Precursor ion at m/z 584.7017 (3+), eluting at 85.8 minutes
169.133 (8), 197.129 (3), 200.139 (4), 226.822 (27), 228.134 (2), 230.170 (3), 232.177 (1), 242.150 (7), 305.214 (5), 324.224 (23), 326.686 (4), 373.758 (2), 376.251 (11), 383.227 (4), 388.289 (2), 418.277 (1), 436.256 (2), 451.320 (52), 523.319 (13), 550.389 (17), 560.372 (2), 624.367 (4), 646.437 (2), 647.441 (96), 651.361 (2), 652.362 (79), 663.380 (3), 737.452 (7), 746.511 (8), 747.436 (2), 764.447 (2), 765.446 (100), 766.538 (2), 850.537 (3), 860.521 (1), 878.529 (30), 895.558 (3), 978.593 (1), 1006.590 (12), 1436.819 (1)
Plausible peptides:
#1 (+304.21)-AFELIQVPVK(+304.21) | 99%
Modifications: a TMTpro tag on the N-terminus and a TMTpro tag on K10 | Theoretical neutral mass: 1751.0842 Da | Error: -0.6 ppm | Matched intensity: 89% | Order not shown by the fragments: none
Fragment ions: 451.320 (y1 +K(+304.21)); 550.389 (y2 +V); 647.441 (y3 +P); 324.224 (y3++); 746.511 (y4 +V); 373.758 (y4++); 376.251 (b1 +(+304.21)-A); 523.319 (b2 +F); 652.362 (b3 +E); 765.446 (b4 +L); 878.529 (b5 +I); 1006.590 (b6 +Q); 747.436 (b4-H2O); 860.521 (b5-H2O); 624.367 (a3); 737.452 (a4); 850.537 (a5); 978.593 (a6); 169.133 (VP-CO internal); 197.129 (VP internal); 200.139 (QV-CO internal); 228.134 (QV internal); 242.150 (IQ internal); 305.214 (cleaved tag)

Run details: Digested with trypsin. Spectrometer: Orbitrap Fusion Lumos.